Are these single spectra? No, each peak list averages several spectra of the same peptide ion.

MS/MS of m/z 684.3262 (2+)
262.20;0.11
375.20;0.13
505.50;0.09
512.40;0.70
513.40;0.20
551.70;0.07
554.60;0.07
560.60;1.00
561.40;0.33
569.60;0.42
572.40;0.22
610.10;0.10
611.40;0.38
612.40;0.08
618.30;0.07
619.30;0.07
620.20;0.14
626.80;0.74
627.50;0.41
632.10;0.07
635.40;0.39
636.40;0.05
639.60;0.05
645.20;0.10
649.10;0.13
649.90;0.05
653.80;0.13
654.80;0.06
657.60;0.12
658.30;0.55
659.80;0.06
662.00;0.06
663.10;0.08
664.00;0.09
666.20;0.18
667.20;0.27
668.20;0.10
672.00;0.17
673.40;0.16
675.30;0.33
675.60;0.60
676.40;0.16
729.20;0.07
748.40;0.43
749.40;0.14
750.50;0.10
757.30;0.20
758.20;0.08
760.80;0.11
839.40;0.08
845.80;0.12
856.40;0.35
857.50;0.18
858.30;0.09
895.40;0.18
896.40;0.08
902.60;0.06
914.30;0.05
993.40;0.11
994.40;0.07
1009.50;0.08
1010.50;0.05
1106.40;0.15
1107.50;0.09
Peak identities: y10^2 (626.80), y4 (512.40), parent-H2O^2 (675.60), y6 (748.40), y9^2 (569.60), y5 (611.40), b7 (856.40), b6 (757.30), y4 13C (513.40), y7 (895.40), b7 13C (857.50), b9 (1106.40), y6 13C (749.40), b5 (620.20), y3 (375.20), b8 (993.40), y2 (262.20), b9 13C (1107.50), y8^2 (505.50), y5 13C (612.40), y8 (1009.50), b7-NH3 (839.40), y7 13C (896.40), b6 13C (758.20), b8 13C (994.40), y8 13C (1010.50)
Ranking:
- DDQNFHVHISR 99%
Monoisotopic mass: 1366.6378 Da
Share of listed intensity explained: 48%

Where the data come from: The sample is from Rattus norvegicus. Peptide fragmentation: CID. Low-resolution MS/MS; allow 0.5 m/z on fragment masses.